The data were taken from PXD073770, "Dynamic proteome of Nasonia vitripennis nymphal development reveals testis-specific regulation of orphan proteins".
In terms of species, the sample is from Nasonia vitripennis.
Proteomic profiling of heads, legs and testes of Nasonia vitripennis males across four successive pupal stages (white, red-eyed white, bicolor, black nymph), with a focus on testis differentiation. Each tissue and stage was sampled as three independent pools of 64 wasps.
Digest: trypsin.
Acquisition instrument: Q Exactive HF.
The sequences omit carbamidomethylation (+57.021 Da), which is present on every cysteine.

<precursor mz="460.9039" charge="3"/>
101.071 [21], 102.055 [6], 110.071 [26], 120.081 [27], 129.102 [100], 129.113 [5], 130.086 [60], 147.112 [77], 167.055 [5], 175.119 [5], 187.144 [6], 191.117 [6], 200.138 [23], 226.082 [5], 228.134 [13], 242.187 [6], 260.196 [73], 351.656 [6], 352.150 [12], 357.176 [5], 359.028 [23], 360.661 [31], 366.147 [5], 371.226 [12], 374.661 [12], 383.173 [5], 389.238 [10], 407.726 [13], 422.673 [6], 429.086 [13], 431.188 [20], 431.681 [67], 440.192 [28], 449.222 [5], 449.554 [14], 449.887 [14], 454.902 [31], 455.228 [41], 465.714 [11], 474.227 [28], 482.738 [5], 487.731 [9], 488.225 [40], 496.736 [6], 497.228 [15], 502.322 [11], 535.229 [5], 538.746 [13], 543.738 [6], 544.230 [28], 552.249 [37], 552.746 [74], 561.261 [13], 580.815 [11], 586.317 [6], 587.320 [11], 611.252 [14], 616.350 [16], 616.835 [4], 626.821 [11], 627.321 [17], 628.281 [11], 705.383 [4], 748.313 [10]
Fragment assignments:
mz,ion
147.112,y1 +K
260.196,y2 +I
389.238,y3 +E
502.322,y4 +I
626.821,y10^2
628.281,b5
383.173,b6^2 +H
440.192,b7^2 +N
496.736,b8^2 +I
561.261,b9^2 +E
129.102,y1-H2O
130.086,y1-NH3
242.187,y2-H2O
371.226,y3-H2O
226.082,b2-NH3
611.252,b5-NH3
748.313,b6-NH3
374.661,b6-NH3^2
431.188,b7-H2O^2
431.681,b7-NH3^2
487.731,b8-H2O^2
488.225,b8-NH3^2
552.249,b9-H2O^2
552.746,b9-NH3^2
101.071,a1
454.902,p-H2O^3
455.228,p-NH3^3
200.138,NI-CO internal
228.134,NI internal
357.176,NIE internal
102.055,imm. E
110.071,imm. H
129.113,imm. R
627.321,y10^2+i
Rank 1: QNDRNHNIEIK (confidence 99%)
Mods: none; Molecular formula: C56H93N21O20; Theoretical neutral mass: 1379.6906 Da; Mass error: -0.5 ppm; Precursor neutral mass: 1379.690 Da; Stretches of unproven order: N2-N5